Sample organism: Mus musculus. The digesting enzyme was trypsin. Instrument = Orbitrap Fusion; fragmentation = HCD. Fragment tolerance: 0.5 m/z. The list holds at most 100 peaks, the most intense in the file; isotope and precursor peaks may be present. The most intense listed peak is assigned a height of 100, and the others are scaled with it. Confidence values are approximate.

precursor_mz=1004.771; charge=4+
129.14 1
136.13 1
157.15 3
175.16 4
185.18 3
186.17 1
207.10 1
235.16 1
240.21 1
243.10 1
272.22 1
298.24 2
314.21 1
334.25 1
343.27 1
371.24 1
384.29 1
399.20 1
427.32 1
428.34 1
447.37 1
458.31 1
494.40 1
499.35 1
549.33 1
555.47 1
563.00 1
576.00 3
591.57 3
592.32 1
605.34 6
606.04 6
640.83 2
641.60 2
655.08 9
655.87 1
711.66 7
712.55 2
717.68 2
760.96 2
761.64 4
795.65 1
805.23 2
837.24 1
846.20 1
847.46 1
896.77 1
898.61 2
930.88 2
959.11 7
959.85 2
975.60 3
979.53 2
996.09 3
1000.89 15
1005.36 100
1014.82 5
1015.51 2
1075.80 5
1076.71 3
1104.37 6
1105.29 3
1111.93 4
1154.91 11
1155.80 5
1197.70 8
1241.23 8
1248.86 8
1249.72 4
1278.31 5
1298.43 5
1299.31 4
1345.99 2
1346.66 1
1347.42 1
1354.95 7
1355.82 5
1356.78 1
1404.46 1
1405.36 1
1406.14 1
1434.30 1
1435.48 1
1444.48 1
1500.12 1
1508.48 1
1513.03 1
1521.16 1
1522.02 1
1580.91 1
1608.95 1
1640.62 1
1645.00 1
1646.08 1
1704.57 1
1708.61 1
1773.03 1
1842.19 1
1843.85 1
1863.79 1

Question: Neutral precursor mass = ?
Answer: Subtract 1.00728 from the m/z and multiply the result by 4: 4015.055 Da.

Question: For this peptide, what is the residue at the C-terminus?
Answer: Arginine, R.

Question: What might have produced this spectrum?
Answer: AIIEKEYQPHVIVSTTGPNPFNTLTDRELEEYRR [99%]

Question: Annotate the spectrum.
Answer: Imm-Y at 136.13; y(1) at 175.16; b(2) at 185.18; b(3) at 298.24; y(2)-NH3 at 314.21; a(4) at 399.20; b(4) at 427.32; b(4)+i at 428.34; y(3) at 494.40; b(5) at 555.47; y(8)(2+) at 576.00; b(10)(2+) at 605.34; b(11)(2+) at 655.08; b(12)(2+) at 711.66; y(17)(3+) at 717.68; b(13)(2+) at 760.96; b(7) at 847.46; b(8) at 975.60; y(26)(3+) at 1014.82; y(17)(2+) at 1075.80; y(18)(2+) at 1104.37; y(28)(3+) at 1111.93; y(19)(2+) or y(29)(3+) at 1154.91; y(30)(3+) at 1197.70; y(21)(2+) at 1248.86; y(32)(3+) at 1278.31; y(22)(2+) at 1298.43; y(23)(2+) at 1354.95; y(24)(2+) at 1404.46

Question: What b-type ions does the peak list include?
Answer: b2, b3, b4, b5, b7, b8, b10, b11, b12 and b13.

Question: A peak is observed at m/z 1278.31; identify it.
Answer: The ion at m/z 1278.31 is y(32)(3+), corresponding to the last 32 residues (IEKEYQPHVIVSTTGPNPFNTLTDRELEEYRR), charge 3+.